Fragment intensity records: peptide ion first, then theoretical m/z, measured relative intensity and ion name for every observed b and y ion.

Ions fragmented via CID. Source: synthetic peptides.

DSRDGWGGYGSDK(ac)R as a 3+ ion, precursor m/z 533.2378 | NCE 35
175.119 2 y1
274.145 3 y4++
302.656 9 y5++
345.224 17 y2
359.167 6 b3
384.188 18 y6++
387.662 3 b7++
412.698 11 y7++
416.173 11 b8++
441.209 14 y8++
460.251 15 y3
474.194 1 b4
497.704 85 b9++
526.215 21 b10++
547.283 25 y4
569.731 7 b11++
604.305 100 y5
620.273 1 y11++
627.245 10 b12++
698.324 2 y12++
712.297 3 b13++
717.295 13 b6
767.368 7 y6
774.317 12 b7
824.390 4 y7
831.338 18 b8
881.411 3 y8
994.401 9 b9

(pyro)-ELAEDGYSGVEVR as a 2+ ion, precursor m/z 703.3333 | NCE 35
274.187 16 y2
296.160 5 b3
403.230 88 y3
405.211 3 y7++
425.203 11 b4
433.722 3 y8++
491.235 4 y9++
502.298 11 y4
540.230 15 b5
555.757 26 y10++
559.320 42 y5
591.275 26 y11++
597.251 26 b6
646.352 100 y6
647.817 28 y12++
760.315 66 b7
809.415 11 y7
847.347 26 b8
866.437 27 y8
904.368 6 b9
981.464 30 y9
1003.437 68 b10
1110.506 1 y10
1132.479 12 b11
1231.548 19 b12

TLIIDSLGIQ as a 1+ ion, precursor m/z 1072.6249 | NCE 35
430.266 3 y4
441.307 2 b4
517.298 4 y5
556.334 4 b5
632.325 4 y6
643.366 7 b6
745.409 3 y7
756.450 16 b7
813.472 39 b8
858.493 4 y8
926.556 100 b9

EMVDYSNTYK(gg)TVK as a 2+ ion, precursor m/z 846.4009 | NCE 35
261.090 4 b2
347.229 22 y3
360.159 4 b3
427.243 2 y6++
475.186 8 b4
484.264 2 y7++
527.780 4 y8++
589.367 30 y4
609.312 11 y9++
638.249 13 b5
666.825 13 y10++
673.290 2 b10++
716.359 44 y11++
723.814 3 b11++
725.281 14 b6
752.430 30 y5
773.348 9 b12++
781.880 20 y12++
839.324 1 b7
853.478 14 y6
940.372 5 b8
967.521 39 y7
1054.553 100 y8
1103.435 5 b9
1217.616 43 y9
1332.643 44 y10
1345.573 12 b10
1431.711 10 y11
1446.621 4 b11
1545.689 13 b12

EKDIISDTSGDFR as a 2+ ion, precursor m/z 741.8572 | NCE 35
258.145 6 b2
322.187 58 y2
373.172 7 b3
399.175 2 y7++
401.203 2 b7++
437.214 2 y3
442.691 2 y8++
451.727 1 b8++
486.256 9 b4
494.236 7 y4
495.243 5 b9++
555.775 3 y10++
581.268 25 y5
599.340 14 b5
613.288 3 y11++
654.801 6 b12++
677.336 17 y12++
682.315 37 y6
686.372 6 b6
797.342 19 y7
801.399 13 b7
884.374 100 y8
902.447 3 b8
989.479 5 b9
997.458 73 y9
1046.500 4 b10
1110.543 20 y10
1161.527 52 b11
1225.570 30 y11
1308.595 5 b12

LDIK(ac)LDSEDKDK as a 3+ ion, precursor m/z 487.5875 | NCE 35
229.118 10 b2
342.202 1 b3
361.172 11 y6++
390.235 1 y3
418.685 3 y7++
475.227 15 y8++
478.750 1 b8++
505.262 2 y4
512.308 3 b4
560.280 26 y9++
616.822 100 y10++
625.392 1 b5
657.825 2 b11++
674.336 34 y11++
721.336 2 y6
740.419 3 b6
836.363 1 y7
949.447 2 y8

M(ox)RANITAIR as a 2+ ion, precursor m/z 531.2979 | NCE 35
175.119 74 y1
287.190 13 y5++
288.203 9 y2
304.144 13 b2
359.240 13 y3
375.181 9 b3
387.700 13 b7++
457.780 9 y8++
460.288 39 y4
489.224 13 b4
573.372 13 y5
602.308 13 b5
687.415 26 y6
703.356 22 b6
758.452 96 y7
774.393 61 b7
887.477 100 b8

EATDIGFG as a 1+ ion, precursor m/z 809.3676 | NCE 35
393.213 6 y4
417.162 6 b4
508.240 3 y5
530.246 47 b5
587.267 24 b6
609.288 6 y6
734.336 100 b7

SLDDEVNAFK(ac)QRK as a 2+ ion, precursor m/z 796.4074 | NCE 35
303.214 10 y2
316.150 3 b3
410.245 2 y6++
431.272 24 y3
467.267 9 y7++
516.801 11 y8++
560.220 12 b5
581.322 45 y9++
601.378 44 y4
638.836 98 y10++
645.304 1 b11++
659.288 7 b6
696.349 63 y11++
723.355 3 b12++
748.446 55 y5
752.891 7 y12++
773.331 6 b7
819.484 40 y6
844.368 12 b8
933.526 100 y7
991.437 4 b9
1032.595 39 y8
1161.542 13 b10
1276.664 4 y10
1289.601 2 b11
1391.691 6 y11
1445.702 6 b12

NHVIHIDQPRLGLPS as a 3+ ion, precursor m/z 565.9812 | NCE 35
203.103 10 y2
252.109 3 b2
301.164 2 b5++
351.178 3 b3
357.706 3 b6++
415.219 8 b7++
464.262 3 b4
479.249 8 b8++
486.292 3 y5
491.769 2 y9++
527.775 2 b9++
548.311 47 y10++
601.320 5 b5
605.826 8 b10++
616.841 3 y11++
662.368 4 b11++
673.383 4 y12++
690.878 6 b12++
714.405 4 b6
722.917 12 y13++
739.446 30 y7
747.420 100 b13++
791.447 1 y14++
795.947 2 b14++
829.432 2 b7
867.505 4 y8
982.532 3 y9

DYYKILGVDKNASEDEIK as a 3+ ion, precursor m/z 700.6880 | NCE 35
252.637 1 y4++
260.197 9 y2
279.098 9 b2
285.632 1 b4++
342.174 2 b5++
360.674 2 y6++
389.239 11 y3
396.193 4 y7++
427.226 4 b7++
442.161 6 b3
453.214 3 y8++
504.266 8 y4
517.262 9 y9++
534.274 2 b9++
570.256 8 b4
574.775 6 y10++
598.322 9 b10++
624.309 10 y11++
633.309 10 y5
652.820 54 y12++
655.343 17 b11++
683.340 32 b5
690.862 8 b12++
709.362 11 y13++
720.341 14 y6
734.378 7 b13++
791.378 19 y7
796.424 2 b6
798.899 23 b14++
829.952 70 y15++
853.445 2 b7
856.412 24 b15++
905.421 7 y8
911.483 100 y16++
920.934 23 b16++
952.514 3 b8
977.476 11 b17++
1067.541 6 b9
1148.543 2 y10
1195.636 1 b10
1304.633 1 y12

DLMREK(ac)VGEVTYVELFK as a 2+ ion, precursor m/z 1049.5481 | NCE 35
294.181 2 y2
407.265 8 y3
486.253 5 b8++
516.260 4 b4
536.308 14 y4
550.774 5 b9++
564.303 5 y9++
592.814 2 y10++
600.308 5 b10++
635.376 14 y5
642.348 11 y11++
645.302 2 b5
650.832 11 b11++
727.401 3 y12++
732.364 19 b12++
781.898 10 b13++
798.440 34 y6
815.408 8 b6
846.419 25 b14++
899.487 18 y7
902.961 13 b15++
914.476 100 b7
935.493 14 y15++
971.498 10 b8
992.035 97 y16++
998.556 26 y8
1100.541 26 b9
1127.598 4 y9
1184.620 21 y10
1199.609 28 b10
1283.688 15 y11
1300.657 29 b11
1453.794 4 y12
1463.720 17 b12
1562.788 26 b13
1582.836 4 y13
1691.831 25 b14
1738.937 3 y14
1804.915 25 b15
1951.983 6 b16

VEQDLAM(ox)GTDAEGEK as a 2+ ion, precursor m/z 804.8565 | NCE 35
229.118 1 b2
276.155 1 y2
333.177 21 y3
357.177 13 b3
403.680 2 y8++
462.219 12 y4
472.204 9 b4
512.716 3 y10++
533.257 19 y5
569.258 5 y11++
585.288 23 b5
626.772 3 y12++
648.284 25 y6
656.325 24 b6
690.801 80 y13++
749.331 17 y7
755.322 11 y14++
860.382 6 b8
953.388 74 y9
961.430 12 b9
1024.425 100 y10
1076.456 12 b10
1137.509 24 y11
1147.494 10 b11
1252.536 27 y12
1276.536 21 b12
1333.558 3 b13
1380.595 6 y13
1462.600 11 b14